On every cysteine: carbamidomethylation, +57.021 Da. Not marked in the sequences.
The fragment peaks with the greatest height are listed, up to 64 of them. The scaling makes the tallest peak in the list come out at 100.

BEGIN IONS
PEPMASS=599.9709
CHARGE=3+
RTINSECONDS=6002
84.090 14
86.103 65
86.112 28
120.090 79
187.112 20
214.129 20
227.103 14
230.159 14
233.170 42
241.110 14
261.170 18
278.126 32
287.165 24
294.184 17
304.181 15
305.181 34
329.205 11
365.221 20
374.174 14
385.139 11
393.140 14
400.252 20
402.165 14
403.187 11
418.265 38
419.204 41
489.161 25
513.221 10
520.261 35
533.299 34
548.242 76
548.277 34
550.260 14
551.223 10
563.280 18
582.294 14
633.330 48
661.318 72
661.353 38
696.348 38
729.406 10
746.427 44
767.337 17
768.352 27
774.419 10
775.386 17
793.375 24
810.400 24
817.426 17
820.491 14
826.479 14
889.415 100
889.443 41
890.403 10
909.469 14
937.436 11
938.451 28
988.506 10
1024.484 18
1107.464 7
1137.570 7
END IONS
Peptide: FRDELLDVNYDISAK
Probability correct: 0.99
Modified residues: none; Chemical formula: C80H124N20O27; Intensity explained: 43%; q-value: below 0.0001; Taxon: Helicobacter pylori
What each peak is:
y3-H2O: 287.165
b2: 304.181
y3: 305.181
NYD internal: 393.140
y4-H2O: 400.252
b3-NH3: 402.165
y4: 418.265
b3: 419.204
y5: 533.299
b4: 548.242
b10(2+): 633.330
b5: 661.318
y6: 696.348
a6: 746.427
b6: 774.419
y7-NH3: 793.375
y7: 810.400
b14-H2O(2+): 817.426
b7: 889.443
y8: 909.469
b8: 988.506
y9: 1024.484
y10: 1137.570

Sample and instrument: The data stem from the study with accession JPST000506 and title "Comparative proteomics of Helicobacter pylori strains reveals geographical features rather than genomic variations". Sample conditions: organism: Helicobacter pylori. The peptides result from digestion with trypsin.